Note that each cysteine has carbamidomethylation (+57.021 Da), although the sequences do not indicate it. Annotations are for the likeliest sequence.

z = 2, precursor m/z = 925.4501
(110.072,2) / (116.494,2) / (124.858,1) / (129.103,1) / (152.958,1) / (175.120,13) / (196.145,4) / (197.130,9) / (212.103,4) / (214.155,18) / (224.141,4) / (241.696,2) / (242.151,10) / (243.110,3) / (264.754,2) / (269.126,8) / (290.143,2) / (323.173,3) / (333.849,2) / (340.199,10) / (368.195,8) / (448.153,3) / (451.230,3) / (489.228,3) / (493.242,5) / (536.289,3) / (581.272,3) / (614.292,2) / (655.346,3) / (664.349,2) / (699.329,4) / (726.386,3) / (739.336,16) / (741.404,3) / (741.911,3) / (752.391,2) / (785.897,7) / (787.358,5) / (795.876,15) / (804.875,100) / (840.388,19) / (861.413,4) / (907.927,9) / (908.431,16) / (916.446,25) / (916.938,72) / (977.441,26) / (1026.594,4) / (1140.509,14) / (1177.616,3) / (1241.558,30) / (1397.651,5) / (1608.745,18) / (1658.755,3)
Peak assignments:
- 110.072: H immonium
- 175.120: y1
- 212.103: int(PN)
- 214.155: a2
- 224.141: b2-H2O
- 242.151: b2
- 269.126: int(PNG)
- 290.143: y2
- 368.195: int(PNGV)
- 489.228: y8++
- 493.242: b5-NH3
- 581.272: y4
- 699.329: y12++
- 739.336: y6
- 795.876: y14-H2O++
- 804.875: y14++
- 840.388: y7
- 861.413: y15++
- 916.446: p-H2O++
- 916.938: p-NH3++
- 977.441: y8
- 1140.509: y9
- 1241.558: y10
- 1397.651: y12
- 1608.745: y14
- 1658.755: b15-NH3
Match: QLPNGVTYHTGTYQDR (0.99)
PTMs: none
Molecular formula: C80H120N24O27
Calculated mass: 1848.8755 Da
Matched intensity: 80%
Backbone bonds with an ion: 11 of 15
Organism: Homo sapiens
Neutral mass: 1848.886 Da
Residues whose order the peaks leave open: P3-N4, G5-V6, G11-T12, Y13-Q14

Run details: Species of origin: Homo sapiens. Dissociation method: HCD.